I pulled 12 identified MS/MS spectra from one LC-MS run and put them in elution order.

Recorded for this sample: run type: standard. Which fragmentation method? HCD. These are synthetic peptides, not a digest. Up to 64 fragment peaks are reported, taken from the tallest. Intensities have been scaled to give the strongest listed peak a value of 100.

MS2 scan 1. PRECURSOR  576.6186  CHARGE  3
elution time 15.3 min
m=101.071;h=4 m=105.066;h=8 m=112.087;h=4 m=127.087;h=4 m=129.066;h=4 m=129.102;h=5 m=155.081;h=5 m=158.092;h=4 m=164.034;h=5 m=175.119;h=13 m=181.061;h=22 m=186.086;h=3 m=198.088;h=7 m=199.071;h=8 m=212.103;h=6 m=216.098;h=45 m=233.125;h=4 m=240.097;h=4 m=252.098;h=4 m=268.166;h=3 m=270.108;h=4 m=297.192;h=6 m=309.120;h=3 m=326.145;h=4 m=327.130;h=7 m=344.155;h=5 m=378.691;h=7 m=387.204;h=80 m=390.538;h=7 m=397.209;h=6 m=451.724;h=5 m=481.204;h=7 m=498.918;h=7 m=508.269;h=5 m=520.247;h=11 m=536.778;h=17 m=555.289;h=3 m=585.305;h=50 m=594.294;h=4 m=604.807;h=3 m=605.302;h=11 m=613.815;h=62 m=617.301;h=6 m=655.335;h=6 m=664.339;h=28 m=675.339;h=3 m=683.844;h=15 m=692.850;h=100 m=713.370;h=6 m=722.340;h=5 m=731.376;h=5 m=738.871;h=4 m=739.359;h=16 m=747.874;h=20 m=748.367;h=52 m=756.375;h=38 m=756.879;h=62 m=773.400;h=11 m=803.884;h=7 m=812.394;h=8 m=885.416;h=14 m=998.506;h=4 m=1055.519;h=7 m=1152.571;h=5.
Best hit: SQQGTGPGLEPRGSNSR
Confidence: secure
Close rivals: nothing close
Mods: none; Chemical formula: C68H114N26O27; Precursor neutral mass: 1726.834 Da
Fragment ions: 175.119 [y1], 520.247 [y5], 773.400 [y7], 387.204 [y7 2+], 451.724 [y8 2+], 508.269 [y9 2+], 536.778 [y10 2+], 585.305 [y11 2+], 613.815 [y12 2+], 664.339 [y13 2+], 692.850 [y14 2+], 756.879 [y15 2+], 216.098 [b2], 344.155 [b3], 604.807 [b12 2+], 158.092 [y1-NH3], 756.375 [y7-NH3], 378.691 [y7-NH3 2+], 885.416 [y8-NH3], 998.506 [y9-NH3], 1055.519 [y10-NH3], 1152.571 [y11-NH3], 605.302 [y12-NH3 2+], 655.335 [y13-H2O 2+], 683.844 [y14-H2O 2+], 747.874 [y15-H2O 2+], 748.367 [y15-NH3 2+], 812.394 [y16-NH3 2+], 198.088 [b2-H2O], 199.071 [b2-NH3], 326.145 [b3-H2O], 327.130 [b3-NH3], 127.087 [internal-GP-CO], 155.081 [internal-GP], 186.086 [internal-QG], 212.103 [internal-GPG], 268.166 [internal-PGL], 397.209 [internal-PGLE], 101.071 [immonium Q], 112.087 [immonium R-NH3]

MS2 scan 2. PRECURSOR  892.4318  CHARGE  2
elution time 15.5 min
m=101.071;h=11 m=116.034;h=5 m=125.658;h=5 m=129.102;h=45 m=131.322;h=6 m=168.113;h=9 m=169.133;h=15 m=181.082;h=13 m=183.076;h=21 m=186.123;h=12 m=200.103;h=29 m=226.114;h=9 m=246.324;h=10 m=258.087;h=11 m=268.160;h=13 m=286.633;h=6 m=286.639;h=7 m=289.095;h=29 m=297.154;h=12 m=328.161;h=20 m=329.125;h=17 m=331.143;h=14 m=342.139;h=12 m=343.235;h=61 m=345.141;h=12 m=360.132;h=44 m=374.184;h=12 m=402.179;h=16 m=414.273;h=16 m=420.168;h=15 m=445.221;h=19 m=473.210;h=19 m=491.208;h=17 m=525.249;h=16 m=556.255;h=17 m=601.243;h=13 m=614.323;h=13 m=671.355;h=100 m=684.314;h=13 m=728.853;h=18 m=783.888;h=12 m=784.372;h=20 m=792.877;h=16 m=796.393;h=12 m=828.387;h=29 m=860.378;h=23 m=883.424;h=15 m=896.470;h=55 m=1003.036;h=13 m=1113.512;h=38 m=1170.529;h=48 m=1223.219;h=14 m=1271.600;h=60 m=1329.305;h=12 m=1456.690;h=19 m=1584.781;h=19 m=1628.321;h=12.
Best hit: AQQGKTGGC[Carbamidomethyl]PQPC[Carbamidomethyl]APVK
Confidence: secure
Close rivals: nothing close
Mods: carbamidomethylation on C9 and carbamidomethylation on C13; Chemical formula: C73H122N24O24S2; Precursor neutral mass: 1782.849 Da
Fragment ions: 343.235 [y3], 414.273 [y4], 896.470 [y8], 1170.529 [y11], 1271.600 [y12], 1456.690 [y14], 728.853 [y14 2+], 1584.781 [y15], 792.877 [y15 2+], 200.103 [b2], 328.161 [b3], 614.323 [b6], 671.355 [b7], 1113.512 [b11], 129.102 [y1-H2O], 783.888 [y15-H2O 2+], 784.372 [y15-NH3 2+], 183.076 [b2-NH3], 883.424 [prec-H2O 2+], 186.123 [internal-GK], 329.125 [internal-PC[Carbamidomethyl]A], 525.249 [internal-PC[Carbamidomethyl]APV], 101.071 [immonium Q]

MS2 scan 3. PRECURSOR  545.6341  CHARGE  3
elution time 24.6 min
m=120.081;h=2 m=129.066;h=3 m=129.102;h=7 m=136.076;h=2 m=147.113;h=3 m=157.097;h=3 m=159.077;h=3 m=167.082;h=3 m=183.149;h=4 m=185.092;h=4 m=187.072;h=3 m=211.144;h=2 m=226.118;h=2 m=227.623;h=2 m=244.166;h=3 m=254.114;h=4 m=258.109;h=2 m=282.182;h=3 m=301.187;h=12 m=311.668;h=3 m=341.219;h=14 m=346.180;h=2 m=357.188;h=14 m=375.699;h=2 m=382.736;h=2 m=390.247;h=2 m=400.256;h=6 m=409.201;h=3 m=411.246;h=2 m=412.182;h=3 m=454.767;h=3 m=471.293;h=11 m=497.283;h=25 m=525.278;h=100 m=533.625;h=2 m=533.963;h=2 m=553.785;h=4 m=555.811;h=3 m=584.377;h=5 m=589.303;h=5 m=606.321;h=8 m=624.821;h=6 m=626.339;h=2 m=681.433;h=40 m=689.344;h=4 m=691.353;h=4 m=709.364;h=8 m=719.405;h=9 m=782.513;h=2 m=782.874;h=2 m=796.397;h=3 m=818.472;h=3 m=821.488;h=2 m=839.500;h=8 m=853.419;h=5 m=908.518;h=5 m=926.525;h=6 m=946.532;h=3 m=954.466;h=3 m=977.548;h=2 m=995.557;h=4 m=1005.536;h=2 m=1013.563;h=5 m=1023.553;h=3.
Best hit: REAPAPSSGTPIAVGPK
Confidence: secure
Close rivals: nothing close
Mods: none; Chemical formula: C71H119N21O23; Precursor neutral mass: 1633.880 Da
Fragment ions: 147.113 [y1], 244.166 [y2], 301.187 [y3], 400.256 [y4], 471.293 [y5], 584.377 [y6], 681.433 [y7], 341.219 [y7 2+], 839.500 [y9], 926.525 [y10], 1013.563 [y11], 555.811 [y12 2+], 357.188 [b3], 227.623 [b4 2+], 525.278 [b5], 311.668 [b6 2+], 709.364 [b7], 796.397 [b8], 853.419 [b9], 954.466 [b10], 129.102 [y1-H2O], 382.736 [y8-H2O 2+], 821.488 [y9-H2O], 411.246 [y9-H2O 2+], 908.518 [y10-H2O], 454.767 [y10-H2O 2+], 995.557 [y11-H2O], 691.353 [b7-H2O], 346.180 [b7-H2O 2+], 497.283 [a5], 157.097 [internal-VG], 159.077 [internal-GT], 167.082 [internal-PS-H2O], 183.149 [internal-PI-CO], 185.092 [internal-PS], 211.144 [internal-PI], 282.182 [internal-PIA]

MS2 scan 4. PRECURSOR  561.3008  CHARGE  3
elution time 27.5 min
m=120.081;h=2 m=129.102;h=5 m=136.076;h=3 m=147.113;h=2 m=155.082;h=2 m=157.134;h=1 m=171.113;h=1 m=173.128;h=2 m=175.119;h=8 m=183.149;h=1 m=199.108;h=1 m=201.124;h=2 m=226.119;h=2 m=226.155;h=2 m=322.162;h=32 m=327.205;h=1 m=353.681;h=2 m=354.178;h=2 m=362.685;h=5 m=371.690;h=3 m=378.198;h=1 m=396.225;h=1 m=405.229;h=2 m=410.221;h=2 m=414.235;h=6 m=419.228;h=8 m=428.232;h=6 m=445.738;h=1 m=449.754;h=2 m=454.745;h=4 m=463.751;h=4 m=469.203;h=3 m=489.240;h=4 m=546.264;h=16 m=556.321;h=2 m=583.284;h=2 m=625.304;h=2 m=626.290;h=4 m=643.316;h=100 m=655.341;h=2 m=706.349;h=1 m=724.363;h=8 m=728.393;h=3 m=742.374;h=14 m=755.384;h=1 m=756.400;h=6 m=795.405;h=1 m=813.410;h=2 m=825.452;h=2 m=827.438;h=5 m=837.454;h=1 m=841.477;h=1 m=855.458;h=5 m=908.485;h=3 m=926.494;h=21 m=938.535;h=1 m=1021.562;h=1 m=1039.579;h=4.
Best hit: TPKSGPSSLAIPGAQDR
Confidence: secure
Close rivals: nothing close
Mods: none; Chemical formula: C71H120N22O25; Precursor neutral mass: 1680.881 Da
Fragment ions: 175.119 [y1], 489.240 [y4], 546.264 [y5], 643.316 [y6], 322.162 [y6 2+], 756.400 [y7], 827.438 [y8], 199.108 [b2], 327.205 [b3], 414.235 [b4], 655.341 [b7], 742.374 [b8], 371.690 [b8 2+], 855.458 [b9], 428.232 [b9 2+], 926.494 [b10], 463.751 [b10 2+], 1039.579 [b11], 625.304 [y6-H2O], 626.290 [y6-NH3], 396.225 [b4-H2O], 724.363 [b8-H2O], 362.685 [b8-H2O 2+], 837.454 [b9-H2O], 419.228 [b9-H2O 2+], 908.485 [b10-H2O], 454.745 [b10-H2O 2+], 1021.562 [b11-H2O], 171.113 [a2], 155.082 [internal-GP], 173.128 [internal-SL-CO], 201.124 [internal-SL], 226.119 [internal-PGA], 226.155 [internal-PK], 354.178 [internal-PGAQ], 469.203 [internal-PGAQD]

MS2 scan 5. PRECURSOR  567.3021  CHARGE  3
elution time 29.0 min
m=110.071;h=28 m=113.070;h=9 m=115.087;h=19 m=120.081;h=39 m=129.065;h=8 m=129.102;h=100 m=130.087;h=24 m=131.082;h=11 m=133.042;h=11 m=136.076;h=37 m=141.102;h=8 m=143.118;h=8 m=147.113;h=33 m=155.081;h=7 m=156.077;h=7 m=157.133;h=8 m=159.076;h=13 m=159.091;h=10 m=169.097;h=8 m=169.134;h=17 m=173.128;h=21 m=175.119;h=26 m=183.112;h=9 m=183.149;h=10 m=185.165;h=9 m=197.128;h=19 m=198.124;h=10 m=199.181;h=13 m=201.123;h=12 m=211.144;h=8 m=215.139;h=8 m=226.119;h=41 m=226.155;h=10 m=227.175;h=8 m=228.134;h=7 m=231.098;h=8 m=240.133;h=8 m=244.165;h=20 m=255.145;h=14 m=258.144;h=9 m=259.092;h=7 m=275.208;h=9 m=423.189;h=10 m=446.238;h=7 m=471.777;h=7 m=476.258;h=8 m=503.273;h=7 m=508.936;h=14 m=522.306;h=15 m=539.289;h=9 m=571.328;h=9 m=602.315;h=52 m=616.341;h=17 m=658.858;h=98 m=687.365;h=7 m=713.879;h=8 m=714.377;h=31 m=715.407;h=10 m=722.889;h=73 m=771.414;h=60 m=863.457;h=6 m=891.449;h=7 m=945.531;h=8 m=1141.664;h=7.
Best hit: GTPQLC[Carbamidomethyl]TARVGLSSPR
Confidence: secure
Close rivals: nothing close
Mods: carbamidomethylation on C6; Chemical formula: C70H122N24O23S; Precursor neutral mass: 1698.884 Da
Fragment ions: 175.119 [y1], 446.238 [y4], 616.341 [y6], 715.407 [y7], 471.777 [y9 2+], 522.306 [y10 2+], 602.315 [y11 2+], 658.858 [y12 2+], 722.889 [y13 2+], 771.414 [y14 2+], 159.076 [b2], 255.145 [y2-NH3], 713.879 [y13-H2O 2+], 714.377 [y13-NH3 2+], 131.082 [a2], 228.134 [a3], 240.133 [internal-GLS-H2O], 258.144 [internal-GLS], 133.042 [immonium C(cam)]

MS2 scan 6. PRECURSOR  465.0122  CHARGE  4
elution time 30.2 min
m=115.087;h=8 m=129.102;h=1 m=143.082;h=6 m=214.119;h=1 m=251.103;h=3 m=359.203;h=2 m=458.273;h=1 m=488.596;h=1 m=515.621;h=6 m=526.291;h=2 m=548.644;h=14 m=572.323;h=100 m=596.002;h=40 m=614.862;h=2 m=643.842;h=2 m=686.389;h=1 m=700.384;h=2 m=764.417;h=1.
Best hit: AAAVC[Carbamidomethyl]RPLRYAGLVSPR
Confidence: secure
Close rivals: nothing close
Mods: carbamidomethylation on C5; Chemical formula: C81H137N27O21S; Precursor neutral mass: 1856.020 Da
Fragment ions: 359.203 [y3], 458.273 [y4], 614.862 [y11 2+], 515.621 [y13 3+], 548.644 [y14 3+], 572.323 [y15 3+], 596.002 [y16 3+], 143.082 [b2], 214.119 [b3], 643.842 [b12 2+], 700.384 [b13 2+], 764.417 [y13-NH3 2+], 115.087 [a2]

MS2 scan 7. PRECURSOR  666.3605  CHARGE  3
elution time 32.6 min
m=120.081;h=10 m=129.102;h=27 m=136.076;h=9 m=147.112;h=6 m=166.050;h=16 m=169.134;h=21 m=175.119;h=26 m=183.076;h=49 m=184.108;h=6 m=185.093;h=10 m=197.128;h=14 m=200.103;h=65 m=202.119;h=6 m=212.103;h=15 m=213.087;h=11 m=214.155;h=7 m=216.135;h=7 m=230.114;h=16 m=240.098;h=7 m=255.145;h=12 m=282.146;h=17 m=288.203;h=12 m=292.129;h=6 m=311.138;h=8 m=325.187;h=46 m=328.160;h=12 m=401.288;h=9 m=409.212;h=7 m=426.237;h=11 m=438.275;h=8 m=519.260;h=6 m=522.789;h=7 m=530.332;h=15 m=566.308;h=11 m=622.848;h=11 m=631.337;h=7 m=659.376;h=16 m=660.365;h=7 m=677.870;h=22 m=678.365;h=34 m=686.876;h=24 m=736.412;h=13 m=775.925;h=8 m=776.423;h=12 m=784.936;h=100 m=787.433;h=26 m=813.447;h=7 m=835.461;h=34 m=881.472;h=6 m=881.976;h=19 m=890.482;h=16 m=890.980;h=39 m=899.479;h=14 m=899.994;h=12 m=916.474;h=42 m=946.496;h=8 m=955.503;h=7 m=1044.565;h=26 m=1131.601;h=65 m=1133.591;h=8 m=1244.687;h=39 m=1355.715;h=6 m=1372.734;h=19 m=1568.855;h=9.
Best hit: AQQTPVQLSKEQEELIR
Confidence: secure
Close rivals: nothing close
Mods: none; Chemical formula: C85H145N25O30; Precursor neutral mass: 1996.060 Da
Fragment ions: 175.119 [y1], 288.203 [y2], 401.288 [y3], 530.332 [y4], 659.376 [y5], 787.433 [y6], 916.474 [y7], 1044.565 [y8], 522.789 [y8 2+], 1131.601 [y9], 566.308 [y9 2+], 1244.687 [y10], 622.848 [y10 2+], 1372.734 [y11], 686.876 [y11 2+], 736.412 [y12 2+], 1568.855 [y13], 784.936 [y13 2+], 835.461 [y14 2+], 899.479 [y15 2+], 200.103 [b2], 328.160 [b3], 1355.715 [y11-NH3], 677.870 [y11-H2O 2+], 678.365 [y11-NH3 2+], 775.925 [y13-H2O 2+], 776.423 [y13-NH3 2+], 890.482 [y15-H2O 2+], 890.980 [y15-NH3 2+], 183.076 [b2-NH3], 311.138 [b3-NH3], 660.365 [prec-H2O 3+], 169.134 [internal-PV-CO], 197.128 [internal-PV], 202.119 [internal-QT-CO], 212.103 [internal-QT-H2O], 216.135 [internal-SK], 230.114 [internal-QT], 325.187 [internal-PVQ], 426.237 [internal-QTPV], 438.275 [internal-PVQL]

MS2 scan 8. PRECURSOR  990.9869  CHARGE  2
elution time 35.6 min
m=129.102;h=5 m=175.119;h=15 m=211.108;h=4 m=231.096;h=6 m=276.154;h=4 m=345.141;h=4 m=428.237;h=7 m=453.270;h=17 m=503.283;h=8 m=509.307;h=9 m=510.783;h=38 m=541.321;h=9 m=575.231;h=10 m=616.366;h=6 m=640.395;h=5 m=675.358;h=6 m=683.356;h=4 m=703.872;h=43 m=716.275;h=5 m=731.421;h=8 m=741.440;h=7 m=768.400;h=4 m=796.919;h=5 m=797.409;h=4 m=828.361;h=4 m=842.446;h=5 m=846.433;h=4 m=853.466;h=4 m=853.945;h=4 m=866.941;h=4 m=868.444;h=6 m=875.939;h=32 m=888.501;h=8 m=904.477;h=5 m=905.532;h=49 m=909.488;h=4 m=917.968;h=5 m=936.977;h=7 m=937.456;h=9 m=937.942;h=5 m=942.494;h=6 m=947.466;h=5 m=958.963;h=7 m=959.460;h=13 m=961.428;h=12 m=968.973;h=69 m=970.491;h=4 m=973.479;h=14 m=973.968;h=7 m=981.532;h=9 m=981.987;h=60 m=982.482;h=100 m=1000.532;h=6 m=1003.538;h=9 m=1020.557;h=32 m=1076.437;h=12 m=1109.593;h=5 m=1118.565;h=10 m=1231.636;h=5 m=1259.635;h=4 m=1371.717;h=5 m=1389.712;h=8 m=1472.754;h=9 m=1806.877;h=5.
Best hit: TETNEGTLDDFTVINRR
Confidence: probable
Close rivals: nothing close
Mods: none; Chemical formula: C82H133N25O32; Precursor neutral mass: 1979.959 Da
Fragment ions: 175.119 [y1], 905.532 [y7], 1020.557 [y8], 510.783 [y8 2+], 675.358 [y11 2+], 703.872 [y12 2+], 768.400 [y13 2+], 875.939 [y15 2+], 231.096 [b2], 575.231 [b5], 1076.437 [b10], 428.237 [y3-NH3], 541.321 [y4-NH3], 640.395 [y5-NH3], 741.440 [y6-NH3], 888.501 [y7-NH3], 1003.538 [y8-NH3], 1118.565 [y9-NH3], 1231.636 [y10-NH3], 1389.712 [y12-NH3], 866.941 [y15-H2O 2+], 716.275 [b7-NH3], 981.987 [prec-H2O 2+], 982.482 [prec-NH3 2+], 345.141 [internal-ETN]

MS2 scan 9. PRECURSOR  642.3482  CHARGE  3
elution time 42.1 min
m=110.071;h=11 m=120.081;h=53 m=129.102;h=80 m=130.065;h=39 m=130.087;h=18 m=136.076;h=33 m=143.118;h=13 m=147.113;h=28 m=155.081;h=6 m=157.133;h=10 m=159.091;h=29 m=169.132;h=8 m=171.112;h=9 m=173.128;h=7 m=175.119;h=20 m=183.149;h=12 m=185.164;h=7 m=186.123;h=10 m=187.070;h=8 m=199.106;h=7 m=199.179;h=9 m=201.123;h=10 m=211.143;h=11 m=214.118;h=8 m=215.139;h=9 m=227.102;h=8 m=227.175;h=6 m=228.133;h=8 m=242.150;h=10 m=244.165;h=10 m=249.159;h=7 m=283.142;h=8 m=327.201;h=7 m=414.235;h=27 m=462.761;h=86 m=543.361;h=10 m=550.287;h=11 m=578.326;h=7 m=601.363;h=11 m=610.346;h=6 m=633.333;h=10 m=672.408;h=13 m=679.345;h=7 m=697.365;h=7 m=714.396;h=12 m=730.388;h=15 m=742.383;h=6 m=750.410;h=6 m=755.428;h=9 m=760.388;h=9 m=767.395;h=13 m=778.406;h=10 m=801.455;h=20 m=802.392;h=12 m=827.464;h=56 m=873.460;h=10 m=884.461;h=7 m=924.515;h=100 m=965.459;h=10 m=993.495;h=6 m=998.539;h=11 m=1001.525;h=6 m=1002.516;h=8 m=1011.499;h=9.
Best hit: MKNVLQWTPPEGLQGVK
Confidence: probable
Close rivals: nothing close
Mods: none; Chemical formula: C87H141N23O24S; Precursor neutral mass: 1924.023 Da
Fragment ions: 147.113 [y1], 601.363 [y6], 827.464 [y8], 414.235 [y8 2+], 924.515 [y9], 462.761 [y9 2+], 714.396 [b6], 1001.525 [b8], 129.102 [y1-H2O], 130.087 [y1-NH3], 697.365 [b6-NH3], 327.201 [internal-NVL], 159.091 [immonium W]

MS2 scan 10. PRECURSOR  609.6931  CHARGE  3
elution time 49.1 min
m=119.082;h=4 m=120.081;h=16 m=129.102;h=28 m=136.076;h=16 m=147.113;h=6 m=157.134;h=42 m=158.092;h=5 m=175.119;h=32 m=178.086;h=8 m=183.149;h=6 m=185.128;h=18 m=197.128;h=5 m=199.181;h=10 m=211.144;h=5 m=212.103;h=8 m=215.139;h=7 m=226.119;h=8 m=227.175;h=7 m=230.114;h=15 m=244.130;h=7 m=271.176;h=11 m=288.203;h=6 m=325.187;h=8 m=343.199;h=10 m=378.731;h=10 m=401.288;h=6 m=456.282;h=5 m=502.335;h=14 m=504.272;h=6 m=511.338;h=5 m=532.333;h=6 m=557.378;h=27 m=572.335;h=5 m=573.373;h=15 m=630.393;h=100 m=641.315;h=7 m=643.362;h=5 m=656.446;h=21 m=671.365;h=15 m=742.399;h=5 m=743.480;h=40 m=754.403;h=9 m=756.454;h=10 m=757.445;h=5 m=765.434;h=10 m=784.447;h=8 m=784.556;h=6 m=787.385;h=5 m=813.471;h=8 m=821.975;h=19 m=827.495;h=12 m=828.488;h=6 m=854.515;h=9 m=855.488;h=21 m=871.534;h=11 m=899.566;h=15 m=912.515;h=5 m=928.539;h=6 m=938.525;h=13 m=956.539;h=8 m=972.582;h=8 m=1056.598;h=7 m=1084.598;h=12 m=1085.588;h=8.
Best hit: ALLGRC[Carbamidomethyl]LATQLGATLLR
Confidence: secure
Close rivals: nothing close
Mods: carbamidomethylation on C6; Chemical formula: C79H143N25O22S; Precursor neutral mass: 1826.057 Da
Fragment ions: 175.119 [y1], 288.203 [y2], 401.288 [y3], 502.335 [y4], 573.373 [y5], 630.393 [y6], 743.480 [y7], 871.534 [y8], 972.582 [y9], 765.434 [y14 2+], 821.975 [y15 2+], 185.128 [b2], 511.338 [b5], 671.365 [b6], 784.447 [b7], 855.488 [b8], 956.539 [b9], 1084.598 [b10], 158.092 [y1-NH3], 271.176 [y2-NH3], 854.515 [y8-NH3], 938.525 [b9-H2O], 157.134 [a2], 756.454 [a7], 827.495 [a8], 928.539 [a9], 1056.598 [a10], 197.128 [internal-TL-H2O], 199.181 [internal-LL-CO], 212.103 [internal-TQ-H2O], 215.139 [internal-TL], 227.175 [internal-LL], 230.114 [internal-TQ], 325.187 [internal-TQL-H2O], 343.199 [internal-TQL]

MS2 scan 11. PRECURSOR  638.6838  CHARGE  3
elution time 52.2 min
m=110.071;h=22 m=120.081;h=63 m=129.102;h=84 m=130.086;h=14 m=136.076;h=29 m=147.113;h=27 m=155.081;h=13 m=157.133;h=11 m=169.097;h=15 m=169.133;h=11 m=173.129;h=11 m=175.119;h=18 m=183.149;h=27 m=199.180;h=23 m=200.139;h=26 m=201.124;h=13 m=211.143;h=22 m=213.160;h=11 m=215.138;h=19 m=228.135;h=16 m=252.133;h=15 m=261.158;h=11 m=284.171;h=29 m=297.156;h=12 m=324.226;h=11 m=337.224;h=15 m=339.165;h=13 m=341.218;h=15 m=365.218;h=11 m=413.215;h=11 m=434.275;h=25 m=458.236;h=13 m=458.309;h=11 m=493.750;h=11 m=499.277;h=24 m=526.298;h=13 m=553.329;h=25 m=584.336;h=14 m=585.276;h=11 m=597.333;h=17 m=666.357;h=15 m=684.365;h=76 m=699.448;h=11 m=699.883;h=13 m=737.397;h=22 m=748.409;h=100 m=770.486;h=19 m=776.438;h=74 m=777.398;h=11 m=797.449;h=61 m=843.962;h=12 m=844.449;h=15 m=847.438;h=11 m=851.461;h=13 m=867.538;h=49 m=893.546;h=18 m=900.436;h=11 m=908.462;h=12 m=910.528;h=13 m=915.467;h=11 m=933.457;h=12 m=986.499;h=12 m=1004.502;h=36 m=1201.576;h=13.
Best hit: NLKEVFDSAILSAIEHK
Confidence: secure
Close rivals: nothing close
Mods: none; Chemical formula: C86H140N22O27; Precursor neutral mass: 1913.030 Da
Fragment ions: 147.113 [y1], 284.171 [y2], 413.215 [y3], 526.298 [y4], 597.333 [y5], 684.365 [y6], 797.449 [y7], 910.528 [y8], 843.962 [y15 2+], 228.135 [b2], 584.336 [b5], 933.457 [b8], 1004.502 [b9], 129.102 [y1-H2O], 130.086 [y1-NH3], 666.357 [y6-H2O], 915.467 [b8-H2O], 458.236 [b8-H2O 2+], 986.499 [b9-H2O], 493.750 [b9-H2O 2+], 200.139 [a2], 110.071 [immonium H], 120.081 [immonium F]

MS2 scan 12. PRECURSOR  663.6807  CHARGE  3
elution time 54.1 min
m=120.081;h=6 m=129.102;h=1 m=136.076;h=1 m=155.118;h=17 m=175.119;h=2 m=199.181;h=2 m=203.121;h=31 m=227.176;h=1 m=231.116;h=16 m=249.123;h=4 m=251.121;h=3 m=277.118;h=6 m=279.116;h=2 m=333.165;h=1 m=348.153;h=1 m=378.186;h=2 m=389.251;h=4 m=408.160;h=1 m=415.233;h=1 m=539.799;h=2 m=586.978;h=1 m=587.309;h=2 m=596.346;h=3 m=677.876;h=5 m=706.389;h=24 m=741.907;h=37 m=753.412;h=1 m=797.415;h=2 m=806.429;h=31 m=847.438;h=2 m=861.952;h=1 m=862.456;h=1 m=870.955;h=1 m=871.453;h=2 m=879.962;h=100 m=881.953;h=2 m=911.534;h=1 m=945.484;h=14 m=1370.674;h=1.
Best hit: VMFEAGYLTIFGRDLTR
Confidence: secure
Close rivals: nothing close
Mods: none; Chemical formula: C91H141N23O25S; Precursor neutral mass: 1988.020 Da
Fragment ions: 175.119 [y1], 389.251 [y3], 539.799 [y9 2+], 596.346 [y10 2+], 677.876 [y11 2+], 706.389 [y12 2+], 741.907 [y13 2+], 806.429 [y14 2+], 879.962 [y15 2+], 586.978 [y15 3+], 945.484 [y16 2+], 231.116 [b2], 378.186 [b3], 847.438 [y7-NH3], 870.955 [y15-H2O 2+], 871.453 [y15-NH3 2+], 203.121 [a2], 249.123 [internal-FE-CO], 251.121 [internal-MF-CO], 277.118 [internal-FE], 279.116 [internal-MF], 348.153 [internal-FEA], 408.160 [internal-MFE], 120.081 [immonium F], 136.076 [immonium Y], 587.309 [y15 3+ isotope]